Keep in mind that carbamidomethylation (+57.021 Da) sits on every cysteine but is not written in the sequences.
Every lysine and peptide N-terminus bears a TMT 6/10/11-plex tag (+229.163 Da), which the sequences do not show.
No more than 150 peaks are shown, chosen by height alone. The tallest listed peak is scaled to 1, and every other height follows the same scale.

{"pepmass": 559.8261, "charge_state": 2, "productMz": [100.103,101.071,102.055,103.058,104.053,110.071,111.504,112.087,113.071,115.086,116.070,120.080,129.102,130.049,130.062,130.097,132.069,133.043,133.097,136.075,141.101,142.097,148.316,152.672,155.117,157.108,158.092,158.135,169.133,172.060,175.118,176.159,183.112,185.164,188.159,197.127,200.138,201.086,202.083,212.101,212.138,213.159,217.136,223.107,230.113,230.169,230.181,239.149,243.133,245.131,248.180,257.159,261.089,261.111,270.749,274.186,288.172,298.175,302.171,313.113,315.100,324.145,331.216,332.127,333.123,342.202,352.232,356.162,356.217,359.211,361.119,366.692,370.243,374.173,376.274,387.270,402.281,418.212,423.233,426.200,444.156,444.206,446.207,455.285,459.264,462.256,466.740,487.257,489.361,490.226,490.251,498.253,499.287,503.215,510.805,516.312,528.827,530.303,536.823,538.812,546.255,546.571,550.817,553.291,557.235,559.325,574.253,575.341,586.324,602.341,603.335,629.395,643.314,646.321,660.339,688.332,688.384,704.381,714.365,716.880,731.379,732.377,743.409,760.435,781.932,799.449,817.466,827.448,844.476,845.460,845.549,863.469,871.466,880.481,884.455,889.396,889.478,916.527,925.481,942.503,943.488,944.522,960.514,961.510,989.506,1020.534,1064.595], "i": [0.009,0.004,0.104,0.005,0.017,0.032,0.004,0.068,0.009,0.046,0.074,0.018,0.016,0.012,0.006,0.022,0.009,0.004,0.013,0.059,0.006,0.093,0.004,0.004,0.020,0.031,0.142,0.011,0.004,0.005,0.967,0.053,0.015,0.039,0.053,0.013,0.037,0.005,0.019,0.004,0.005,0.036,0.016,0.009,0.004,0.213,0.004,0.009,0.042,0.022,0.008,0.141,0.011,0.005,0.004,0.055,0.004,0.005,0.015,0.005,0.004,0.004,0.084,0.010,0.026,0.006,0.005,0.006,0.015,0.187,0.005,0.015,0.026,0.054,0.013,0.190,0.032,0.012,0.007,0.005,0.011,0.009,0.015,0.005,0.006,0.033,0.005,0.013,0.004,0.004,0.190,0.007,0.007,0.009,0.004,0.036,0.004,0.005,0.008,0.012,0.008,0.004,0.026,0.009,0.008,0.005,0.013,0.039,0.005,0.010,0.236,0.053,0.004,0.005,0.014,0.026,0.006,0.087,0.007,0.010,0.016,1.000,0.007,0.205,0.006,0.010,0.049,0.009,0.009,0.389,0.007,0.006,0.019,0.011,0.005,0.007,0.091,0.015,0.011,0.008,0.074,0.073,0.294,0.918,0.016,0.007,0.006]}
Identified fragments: b4+ = 732.377; y1+ = 175.118; b5+ = 845.460; b3+ = 603.335; cleaved tag = 230.169; y6+ = 760.435; b2+ = 490.251; y3+ = 387.270; b1+ = 359.211; y1-NH3+ = 158.092; y2-NH3+ = 257.159; immonium E = 102.055; a4+ = 704.381; a1+ = 331.216; b6+ = 944.522; immonium R-NH3 = 112.087; y2+ = 274.186; int MLE = 374.173; y5+ = 629.395; a5+ = 817.466; int LE = 243.133; int IV-CO = 185.164; a3+ = 575.341; int IV = 213.159; y4+ = 516.312; a2+ = 462.256; y1-H2O+ = 157.108; precursor-H2O++ = 550.817; y3-NH3+ = 370.243; int ML = 245.131; immonium M = 104.053; int ML-CO = 217.136; int LEI = 356.217; int MLEI = 487.257; b5-H2O+ = 827.448; b4-H2O+ = 714.365; y6-NH3+ = 743.409; y4-NH3+ = 499.287; int MLE-H2O = 356.162; int EIV = 342.202; int LEIV = 455.285; immonium E iso1 = 103.058
Best hit: EMLEIVR (0.99)
Chemical formula: C46[13C]4H88N11[15N]O14S | Error: +0.7 ppm | Bond coverage: 6 of 6

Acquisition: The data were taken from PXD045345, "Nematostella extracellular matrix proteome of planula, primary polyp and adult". Sample from Nematostella vectensis. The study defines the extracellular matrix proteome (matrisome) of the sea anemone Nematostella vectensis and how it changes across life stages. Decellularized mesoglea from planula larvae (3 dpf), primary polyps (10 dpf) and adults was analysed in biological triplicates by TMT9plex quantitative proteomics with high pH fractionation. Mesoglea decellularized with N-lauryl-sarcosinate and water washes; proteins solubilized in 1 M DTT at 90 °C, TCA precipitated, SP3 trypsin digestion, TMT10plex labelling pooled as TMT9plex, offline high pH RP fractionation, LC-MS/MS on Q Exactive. The sample: material: decellularized mesoglea (extracellular matrix). The proteins had been digested by trypsin. Measurements were performed with Q Exactive as the instrument.